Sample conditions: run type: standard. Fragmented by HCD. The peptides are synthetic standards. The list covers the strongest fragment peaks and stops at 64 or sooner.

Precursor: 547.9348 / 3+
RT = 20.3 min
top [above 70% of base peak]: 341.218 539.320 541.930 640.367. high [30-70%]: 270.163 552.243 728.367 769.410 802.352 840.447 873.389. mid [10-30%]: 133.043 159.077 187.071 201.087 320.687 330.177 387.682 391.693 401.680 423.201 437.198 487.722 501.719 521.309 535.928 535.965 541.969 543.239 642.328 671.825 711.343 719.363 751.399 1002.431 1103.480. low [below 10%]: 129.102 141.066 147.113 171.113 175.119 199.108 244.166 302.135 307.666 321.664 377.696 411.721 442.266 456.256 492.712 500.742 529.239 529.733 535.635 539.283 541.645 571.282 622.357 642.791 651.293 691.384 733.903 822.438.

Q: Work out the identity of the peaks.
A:
129.102 y1-H2O+
133.043 C(cam) immonium
147.113 y1+
159.077 a2+
171.113 y3++
187.071 b2+
199.108 TP internal
201.087 AE internal
244.166 y2+
270.163 y5++
302.135 AET internal
320.687 y6++
321.664 b6++
341.218 y3+
401.680 b7++
411.721 y8-H2O++
437.198 b8++
442.266 y4+
456.256 b4+
492.712 b9-H2O++
500.742 y9++
501.719 b9++
521.309 y5-H2O+
539.320 y5+
541.930 parent-H2O+++
543.239 b10-H2O++
552.243 b10++
571.282 b5+
622.357 y6-H2O+
640.367 y6+
651.293 b12++
671.825 y12++
719.363 y13-H2O++
728.367 y13++
751.399 y7-H2O+
769.410 y7+
802.352 b7+
822.438 y8-H2O+
840.447 y8+
873.389 b8+
1002.431 b9+
1103.480 b10+

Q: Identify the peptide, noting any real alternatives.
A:
* GEIRDAC[Carbamidomethyl]AETPTPPK: near certain

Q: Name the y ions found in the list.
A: y1, y2, y3, y4, y5, y6, y7, y8, y9, y12 and y13.

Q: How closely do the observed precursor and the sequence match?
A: The m/z should be 547.9349 in theory, so the error is -0.2 ppm.

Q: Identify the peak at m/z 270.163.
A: The peak at m/z 270.163 belongs to y5++, i.e. the last 5 residues (PTPPK), charge 2+.

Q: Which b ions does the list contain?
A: b2, b4, b5, b6, b7, b8, b9, b10 and b12.